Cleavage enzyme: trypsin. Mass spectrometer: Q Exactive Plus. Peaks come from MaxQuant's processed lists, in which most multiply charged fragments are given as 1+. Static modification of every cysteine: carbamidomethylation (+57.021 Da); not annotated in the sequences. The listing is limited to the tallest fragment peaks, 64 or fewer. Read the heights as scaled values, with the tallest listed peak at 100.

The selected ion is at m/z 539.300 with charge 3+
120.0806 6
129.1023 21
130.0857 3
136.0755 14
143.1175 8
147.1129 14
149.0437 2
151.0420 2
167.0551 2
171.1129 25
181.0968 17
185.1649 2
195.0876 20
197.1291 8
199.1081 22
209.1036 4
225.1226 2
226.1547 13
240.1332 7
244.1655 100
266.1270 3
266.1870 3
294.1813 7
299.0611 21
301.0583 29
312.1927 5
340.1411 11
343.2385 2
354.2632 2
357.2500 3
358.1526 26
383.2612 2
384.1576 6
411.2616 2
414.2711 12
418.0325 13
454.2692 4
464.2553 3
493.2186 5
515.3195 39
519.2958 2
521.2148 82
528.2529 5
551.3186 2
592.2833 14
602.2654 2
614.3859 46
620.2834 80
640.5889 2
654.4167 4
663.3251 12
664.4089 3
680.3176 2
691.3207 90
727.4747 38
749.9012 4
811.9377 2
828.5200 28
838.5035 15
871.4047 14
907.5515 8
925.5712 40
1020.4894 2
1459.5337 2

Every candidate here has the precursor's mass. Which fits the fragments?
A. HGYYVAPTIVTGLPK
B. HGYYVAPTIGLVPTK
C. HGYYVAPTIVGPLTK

A - HGYYVAPTIVTGLPK. Matched b and y ions: 14 for A, 10 for B and 11 for C.

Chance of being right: 99%
Ions assigned: y2 244.1655 | b6 691.3207 | b4 521.2148 | b5 620.2834 | y6 614.3859 | y9 925.5712 | y5 515.3195 | y7 727.4747 | y8 828.5200 | b3 358.1526 | internal-VA 171.1129 | internal-PT 199.1081 | y1-H2O 129.1023 | b2 195.0876 | internal-PT-H2O 181.0968 | y1 147.1129 | b8-H2O 871.4047 | imm Y 136.0755 | y2-H2O 226.1547 | y4 414.2711 | a6 663.3251 | b3-H2O 340.1411 | internal-VA-CO 143.1175 | internal-PTI-H2O 294.1813 | internal-GYY 384.1576 | a4 493.2186 | internal-PTI 312.1927 | y3 357.2500 | y1-NH3 130.0857 | internal-PTIV 411.2616